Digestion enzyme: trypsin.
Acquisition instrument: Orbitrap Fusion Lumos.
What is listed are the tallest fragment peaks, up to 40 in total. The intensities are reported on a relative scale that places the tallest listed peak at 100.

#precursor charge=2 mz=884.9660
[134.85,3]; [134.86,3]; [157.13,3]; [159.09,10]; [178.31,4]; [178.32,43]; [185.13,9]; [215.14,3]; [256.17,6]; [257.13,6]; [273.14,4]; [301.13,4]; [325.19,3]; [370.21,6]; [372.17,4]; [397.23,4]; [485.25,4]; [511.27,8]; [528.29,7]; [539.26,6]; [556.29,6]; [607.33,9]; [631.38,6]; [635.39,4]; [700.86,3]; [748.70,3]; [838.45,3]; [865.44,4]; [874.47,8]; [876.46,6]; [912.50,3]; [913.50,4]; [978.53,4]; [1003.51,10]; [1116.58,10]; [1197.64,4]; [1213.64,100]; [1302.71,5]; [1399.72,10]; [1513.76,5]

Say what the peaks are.
157.13,a(2)
159.09,imm W
185.13,b(2)
215.14,LT internal
256.17,b(3)
257.13,AAN internal
273.14,NW-CO internal
301.13,NW internal
370.21,b(4)
372.17,ANW internal
397.23,WPL internal
511.27,NWPL internal
528.29,a(5)
539.26,b(5)-NH3
556.29,b(5)
607.33,y(10)^2
631.38,y(5)
874.47,y(7)
876.46,p-NH3^2
1003.51,y(8)
1116.58,y(9)
1213.64,y(10)
1399.72,y(11)
1513.76,y(12)

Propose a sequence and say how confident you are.
LAANWPLEQDELLTR [secure]

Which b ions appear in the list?
b2, b3, b4 and b5.